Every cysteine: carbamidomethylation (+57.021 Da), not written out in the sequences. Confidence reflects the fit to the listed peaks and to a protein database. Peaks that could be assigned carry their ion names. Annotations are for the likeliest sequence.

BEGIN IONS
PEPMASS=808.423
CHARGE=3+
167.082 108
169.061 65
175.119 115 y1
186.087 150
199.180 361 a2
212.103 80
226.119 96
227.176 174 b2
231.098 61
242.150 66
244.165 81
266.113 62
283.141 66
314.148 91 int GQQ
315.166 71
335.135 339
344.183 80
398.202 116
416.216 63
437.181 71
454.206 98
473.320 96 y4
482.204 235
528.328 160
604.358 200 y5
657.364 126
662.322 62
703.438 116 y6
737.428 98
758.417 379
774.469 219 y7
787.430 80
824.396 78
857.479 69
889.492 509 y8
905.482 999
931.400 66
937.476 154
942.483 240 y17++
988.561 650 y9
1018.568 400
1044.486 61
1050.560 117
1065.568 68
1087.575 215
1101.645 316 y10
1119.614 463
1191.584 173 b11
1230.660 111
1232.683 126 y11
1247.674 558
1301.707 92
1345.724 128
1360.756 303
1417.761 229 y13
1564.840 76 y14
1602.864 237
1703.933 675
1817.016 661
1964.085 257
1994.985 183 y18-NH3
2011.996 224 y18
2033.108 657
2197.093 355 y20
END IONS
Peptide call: LIGQQGDFFANMIVDAVMAVKR, near certain
Calculated mass: 2422.2501 Da; Backbone bonds with an ion: 14 of 21; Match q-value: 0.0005; Protein: T-complex protein 1 subunit alpha (NEMVEDRAFT_v1g109595, A7S924); Residues: 110-131; Protein's organism: Nematostella vectensis; Observed mass: 2422.247 Da; Stretches of unproven order: G3-Q4, G6-F8, A10-N11, A19-K21

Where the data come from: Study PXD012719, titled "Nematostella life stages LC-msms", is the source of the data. Taxonomy: Nematostella vectensis. Proteolytic enzyme: trypsin. Acquisition instrument: Q Exactive. These are deconvoluted peaks, so an ion of higher charge, the precursor included, can appear at its 1+ m/z.